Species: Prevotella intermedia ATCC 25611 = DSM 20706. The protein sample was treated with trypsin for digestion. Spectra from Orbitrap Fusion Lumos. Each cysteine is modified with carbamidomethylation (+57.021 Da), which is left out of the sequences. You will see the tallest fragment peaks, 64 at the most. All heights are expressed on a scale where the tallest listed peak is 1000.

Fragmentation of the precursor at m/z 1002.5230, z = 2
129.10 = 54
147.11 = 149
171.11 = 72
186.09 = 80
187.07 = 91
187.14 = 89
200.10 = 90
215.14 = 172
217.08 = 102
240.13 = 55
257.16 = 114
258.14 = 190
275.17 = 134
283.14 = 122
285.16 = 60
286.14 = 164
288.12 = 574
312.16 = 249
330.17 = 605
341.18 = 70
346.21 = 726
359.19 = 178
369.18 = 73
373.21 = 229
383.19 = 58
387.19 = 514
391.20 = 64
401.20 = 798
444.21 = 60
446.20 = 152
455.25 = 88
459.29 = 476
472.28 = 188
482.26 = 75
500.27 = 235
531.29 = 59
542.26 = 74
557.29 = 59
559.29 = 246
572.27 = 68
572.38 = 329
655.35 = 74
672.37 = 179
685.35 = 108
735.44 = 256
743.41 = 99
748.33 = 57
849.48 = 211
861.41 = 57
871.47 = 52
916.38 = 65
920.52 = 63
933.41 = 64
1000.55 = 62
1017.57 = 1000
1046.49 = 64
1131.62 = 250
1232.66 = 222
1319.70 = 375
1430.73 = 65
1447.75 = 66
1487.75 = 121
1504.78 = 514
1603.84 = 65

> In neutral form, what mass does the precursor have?
2003.031 Da; that is (m/z − 1.00728) times 2.

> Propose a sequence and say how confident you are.
ITDAVGQSTNPANYLIAQK (prob. 0.99)

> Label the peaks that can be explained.
m/z 129.10: y1-H2O
m/z 147.11: y1
m/z 171.11: AV internal
m/z 186.09: GQ internal
m/z 187.07: DA internal
m/z 187.14: a2
m/z 200.10: AQ internal
m/z 215.14: b2
m/z 217.08: TD internal
m/z 257.16: y2-H2O
m/z 258.14: y2-NH3
m/z 275.17: y2
m/z 283.14: NPA internal
m/z 285.16: VGQ internal
m/z 286.14: DAV internal
m/z 288.12: TDA internal
m/z 312.16: b3-H2O
m/z 330.17: b3
m/z 346.21: y3
m/z 373.21: a4
m/z 383.19: b4-H2O
m/z 387.19: TDAV internal
m/z 391.20: NYL internal
m/z 401.20: b4
m/z 446.20: PANY internal
m/z 459.29: y4
m/z 472.28: a5
m/z 482.26: b5-H2O
m/z 500.27: b5
m/z 557.29: b6
m/z 559.29: PANYL internal
m/z 572.38: y5
m/z 672.37: PANYLI internal
m/z 685.35: b7
m/z 735.44: y6
m/z 849.48: y7
m/z 920.52: y8
m/z 1000.55: y9-NH3
m/z 1017.57: y9
m/z 1131.62: y10
m/z 1232.66: y11
m/z 1319.70: y12
m/z 1430.73: y13-NH3
m/z 1447.75: y13
m/z 1487.75: y14-NH3
m/z 1504.78: y14
m/z 1603.84: y15

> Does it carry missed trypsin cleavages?
None were missed.